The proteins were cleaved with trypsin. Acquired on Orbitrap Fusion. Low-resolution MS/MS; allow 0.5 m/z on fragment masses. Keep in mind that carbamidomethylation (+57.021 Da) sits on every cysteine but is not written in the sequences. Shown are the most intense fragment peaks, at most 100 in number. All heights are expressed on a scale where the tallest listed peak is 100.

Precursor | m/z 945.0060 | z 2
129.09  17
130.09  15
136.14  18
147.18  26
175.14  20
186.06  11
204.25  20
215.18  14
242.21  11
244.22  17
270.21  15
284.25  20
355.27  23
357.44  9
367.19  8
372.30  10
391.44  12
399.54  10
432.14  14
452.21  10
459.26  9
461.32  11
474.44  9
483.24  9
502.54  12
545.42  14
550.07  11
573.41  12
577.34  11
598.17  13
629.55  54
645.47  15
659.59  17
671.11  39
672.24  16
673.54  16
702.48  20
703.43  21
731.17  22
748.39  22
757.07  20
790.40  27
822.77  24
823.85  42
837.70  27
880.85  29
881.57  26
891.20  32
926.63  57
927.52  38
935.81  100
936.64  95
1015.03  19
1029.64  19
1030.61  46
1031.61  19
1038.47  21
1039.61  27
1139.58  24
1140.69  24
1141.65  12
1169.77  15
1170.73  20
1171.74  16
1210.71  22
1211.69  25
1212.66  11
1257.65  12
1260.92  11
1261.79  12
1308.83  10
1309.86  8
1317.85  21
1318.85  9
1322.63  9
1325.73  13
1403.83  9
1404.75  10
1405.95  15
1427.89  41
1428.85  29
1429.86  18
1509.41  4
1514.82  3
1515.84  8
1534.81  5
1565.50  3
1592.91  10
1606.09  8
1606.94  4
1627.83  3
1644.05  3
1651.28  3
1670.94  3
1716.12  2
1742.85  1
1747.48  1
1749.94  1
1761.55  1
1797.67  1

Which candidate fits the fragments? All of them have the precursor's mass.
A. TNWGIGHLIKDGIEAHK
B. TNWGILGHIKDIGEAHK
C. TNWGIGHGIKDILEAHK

C, peptide TNWGIGHGIKDILEAHK. b and y ion matches: 14 for A, 12 for B and 16 for C.

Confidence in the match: highly likely
Peak labels: {"y1": 147.18, "y2": 284.25, "y3": 355.27, "y11": 1260.92, "y12": 1317.85, "y12++": 659.59, "y15++": 837.70, "b4": 459.26, "b6": 629.55, "b13": 1405.95, "b14": 1534.81, "b15": 1606.09, "b16": 1742.85, "b7-H2O": 748.39, "precursor-H2O++": 935.81, "y12 13C": 1318.85, "b15 13C": 1606.94}